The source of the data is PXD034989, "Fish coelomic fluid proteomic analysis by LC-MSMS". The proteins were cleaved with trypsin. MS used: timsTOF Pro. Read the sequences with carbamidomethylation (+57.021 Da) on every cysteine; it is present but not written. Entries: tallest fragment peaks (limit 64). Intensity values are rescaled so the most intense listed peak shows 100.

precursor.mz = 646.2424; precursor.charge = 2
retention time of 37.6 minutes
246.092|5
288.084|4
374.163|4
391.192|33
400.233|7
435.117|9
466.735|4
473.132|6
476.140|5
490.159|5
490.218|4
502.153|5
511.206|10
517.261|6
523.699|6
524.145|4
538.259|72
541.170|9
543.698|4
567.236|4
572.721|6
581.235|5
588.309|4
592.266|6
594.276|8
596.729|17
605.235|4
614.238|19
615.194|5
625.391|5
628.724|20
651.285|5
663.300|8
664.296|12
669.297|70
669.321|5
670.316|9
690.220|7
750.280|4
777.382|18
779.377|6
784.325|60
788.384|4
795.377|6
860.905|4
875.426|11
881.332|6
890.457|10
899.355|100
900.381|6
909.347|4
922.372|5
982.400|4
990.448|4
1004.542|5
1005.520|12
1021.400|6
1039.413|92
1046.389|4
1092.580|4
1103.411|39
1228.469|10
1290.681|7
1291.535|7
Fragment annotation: 391.19 -> y3 +TDR | 538.26 -> y4 +F | 669.30 -> y5 +M | 784.33 -> y6 +D | 899.36 -> y7 +D | 1046.39 -> y8 +M[Oxidation] | 523.70 -> y8++ | 1103.41 -> y9 +G | 246.09 -> b3 +GMG | 374.16 -> y3-NH3 | 651.29 -> y5-H2O | 881.33 -> y7-H2O | 1039.41 -> y9-CH4SO | 543.70 -> y9-NH3++ | 690.22 -> b7-CH4SO | 614.24 -> prec-CH4SO++ | 435.12 -> internal-GM[Oxidation]DD
Best hit: GMGM[Oxidation]DDMFTDR
How sure: almost certain
Elemental formula: C50H78N14O20S3 | Calculated mass: 1290.4679 Da | Mass error: +1.8 ppm | Bond coverage: 7 of 10 | Neutral mass: 1290.470 Da | Residues the ladder does not order: G1-M2, T9-R11